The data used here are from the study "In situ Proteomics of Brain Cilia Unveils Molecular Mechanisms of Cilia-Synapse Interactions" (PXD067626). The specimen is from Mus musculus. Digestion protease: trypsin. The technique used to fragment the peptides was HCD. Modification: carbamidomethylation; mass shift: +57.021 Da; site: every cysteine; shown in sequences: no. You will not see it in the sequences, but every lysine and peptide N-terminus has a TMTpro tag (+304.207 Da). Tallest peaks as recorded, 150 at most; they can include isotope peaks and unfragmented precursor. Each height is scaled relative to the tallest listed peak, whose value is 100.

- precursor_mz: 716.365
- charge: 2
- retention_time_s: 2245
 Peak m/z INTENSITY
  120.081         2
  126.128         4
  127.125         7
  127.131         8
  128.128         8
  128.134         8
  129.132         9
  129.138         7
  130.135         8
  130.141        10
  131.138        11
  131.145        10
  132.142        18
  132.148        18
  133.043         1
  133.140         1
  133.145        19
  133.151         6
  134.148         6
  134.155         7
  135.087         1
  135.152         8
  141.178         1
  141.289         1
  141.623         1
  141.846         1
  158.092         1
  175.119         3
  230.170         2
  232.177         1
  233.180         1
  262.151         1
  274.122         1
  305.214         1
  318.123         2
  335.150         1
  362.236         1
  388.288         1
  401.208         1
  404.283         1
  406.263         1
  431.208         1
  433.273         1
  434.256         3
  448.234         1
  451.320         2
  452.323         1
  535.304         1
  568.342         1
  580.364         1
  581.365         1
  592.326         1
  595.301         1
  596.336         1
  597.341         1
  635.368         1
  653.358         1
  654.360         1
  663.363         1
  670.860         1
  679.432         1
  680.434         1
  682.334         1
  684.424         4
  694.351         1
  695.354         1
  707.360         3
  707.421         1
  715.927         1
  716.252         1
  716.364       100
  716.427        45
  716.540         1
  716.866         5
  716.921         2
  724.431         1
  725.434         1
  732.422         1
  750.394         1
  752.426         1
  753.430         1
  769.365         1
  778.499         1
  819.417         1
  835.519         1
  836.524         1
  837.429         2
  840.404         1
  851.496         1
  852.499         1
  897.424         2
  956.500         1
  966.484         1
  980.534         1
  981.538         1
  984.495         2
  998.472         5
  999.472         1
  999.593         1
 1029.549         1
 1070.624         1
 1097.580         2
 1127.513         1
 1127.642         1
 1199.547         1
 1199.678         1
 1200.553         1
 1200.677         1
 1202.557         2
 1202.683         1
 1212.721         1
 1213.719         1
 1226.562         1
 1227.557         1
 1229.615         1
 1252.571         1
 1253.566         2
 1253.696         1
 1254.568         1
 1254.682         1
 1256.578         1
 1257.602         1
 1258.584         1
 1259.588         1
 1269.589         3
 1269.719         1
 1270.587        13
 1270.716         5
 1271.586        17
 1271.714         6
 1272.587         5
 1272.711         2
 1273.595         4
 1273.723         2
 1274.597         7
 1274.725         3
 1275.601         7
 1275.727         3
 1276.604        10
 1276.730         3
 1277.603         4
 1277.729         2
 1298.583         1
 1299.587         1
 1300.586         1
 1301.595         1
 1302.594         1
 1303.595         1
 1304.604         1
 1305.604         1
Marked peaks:
175.119 → y1 +R
335.150 → y2 +C
448.234 → y3 +L
595.301 → y4 +F
682.334 → y5 +S
769.365 → y6 +S
840.404 → y7 +A
897.424 → y8 +G
998.472 → y9 +T
434.256 → b1 +E
535.304 → b2 +T
592.326 → b3 +G
663.363 → b4 +A
750.394 → b5 +S
837.429 → b6 +S
984.495 → b7 +F
1097.580 → b8 +L
1257.602 → b9 +C
158.092 → y1-NH3
318.123 → y2-NH3
431.208 → y3-NH3
819.417 → b6-H2O
966.484 → b7-H2O
406.263 → a1
635.368 → a4
956.500 → a7
1229.615 → a9
707.360 → parent-H2O^2
716.364 → parent^2
120.081 → Imm-F
133.043 → Imm-C(cam)
305.214 → tag ion
126.128 → tag reporter
127.125 → tag reporter
127.131 → tag reporter
128.128 → tag reporter
128.134 → tag reporter
129.132 → tag reporter
129.138 → tag reporter
130.135 → tag reporter
130.141 → tag reporter
131.138 → tag reporter
131.145 → tag reporter
132.142 → tag reporter
132.148 → tag reporter
133.140 → tag reporter
133.145 → tag reporter
133.151 → tag reporter
134.148 → tag reporter
134.155 → tag reporter
135.152 → tag reporter
716.866 → parent^2 M+1
999.472 → y9 M+1
Top candidate: ETGASSFLCR (confident, 99%)
Modifications: only the fixed ones
Chemical formula: C54[13C]7H99N15[15N]2O20S
Explained intensity: 61%
Cleavages seen: 9 of 9
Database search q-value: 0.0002
Observed mass: 1430.715 Da
Order not shown by the fragments: none
Probable second peptide in the scan: GAYGVVEK [z=2] - b2 433.273, y1 451.320, y2 580.364, b3 596.336, b4 653.358, y3 679.432, b5 752.426, y4 778.499, y5 835.519, b6 851.496, b7 980.534